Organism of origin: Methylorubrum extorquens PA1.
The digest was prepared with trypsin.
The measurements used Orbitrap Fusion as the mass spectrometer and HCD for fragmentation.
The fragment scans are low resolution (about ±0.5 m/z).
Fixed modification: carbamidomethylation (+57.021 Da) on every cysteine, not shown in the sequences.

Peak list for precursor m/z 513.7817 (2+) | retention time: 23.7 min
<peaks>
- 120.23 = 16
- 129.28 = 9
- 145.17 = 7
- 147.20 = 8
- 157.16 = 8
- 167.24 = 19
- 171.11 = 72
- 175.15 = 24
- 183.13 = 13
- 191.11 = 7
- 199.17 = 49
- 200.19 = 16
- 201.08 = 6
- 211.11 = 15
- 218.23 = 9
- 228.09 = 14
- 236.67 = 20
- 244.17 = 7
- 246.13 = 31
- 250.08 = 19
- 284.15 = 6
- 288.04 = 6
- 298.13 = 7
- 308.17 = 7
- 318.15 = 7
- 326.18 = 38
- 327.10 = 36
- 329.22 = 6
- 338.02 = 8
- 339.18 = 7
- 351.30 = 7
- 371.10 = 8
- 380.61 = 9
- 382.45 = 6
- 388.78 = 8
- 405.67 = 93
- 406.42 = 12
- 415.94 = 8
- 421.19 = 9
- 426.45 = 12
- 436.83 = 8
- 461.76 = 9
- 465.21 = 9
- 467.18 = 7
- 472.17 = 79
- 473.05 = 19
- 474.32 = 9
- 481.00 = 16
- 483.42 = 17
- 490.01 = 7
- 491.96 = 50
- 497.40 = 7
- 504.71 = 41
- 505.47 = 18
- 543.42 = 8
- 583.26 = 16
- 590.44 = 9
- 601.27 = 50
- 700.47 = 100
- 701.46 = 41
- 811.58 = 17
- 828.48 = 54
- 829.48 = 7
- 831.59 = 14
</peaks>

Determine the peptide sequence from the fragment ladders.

The precursor at m/z 513.7817 with charge 2+ has a neutral mass of 1025.549 Da.

y series (read from the C-terminus; start 19.018, water plus a proton):
y1 175.15: +156.13 = R
y2 246.13: +70.98 = A
y4 472.17: +226.04 = maybe E + P, or L/I + L/I; order not shown
y5 601.27: +129.10 = E
y6 700.47: +99.20 = V
y7 828.48: +128.01 = K/Q
Interval from the last y ion to the full peptide (MH+): 198.08 = maybe P + T, or V + V; order not shown

From these steps alone: <gap 198.08>(K/Q)VE<gap 226.04>AR.

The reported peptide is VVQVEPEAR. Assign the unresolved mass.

VV accounts for the 198.08 gap (calc. 198.137).
PE accounts for the 226.04 gap (calc. 226.095).
Whole peptide: calculated 1025.551 Da, measured 1025.549.

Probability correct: 0.99
Explained peaks:
y1-H2O: 157.16
a2: 171.11
y1: 175.15
b2: 199.17
y4++: 236.67
y2: 246.13
y4: 472.17
y4 M+1: 473.05
parent-H2O++: 504.71
y5-H2O: 583.26
y5: 601.27
y6: 700.47
y6 M+1: 701.46
y7: 828.48
y7 M+1: 829.48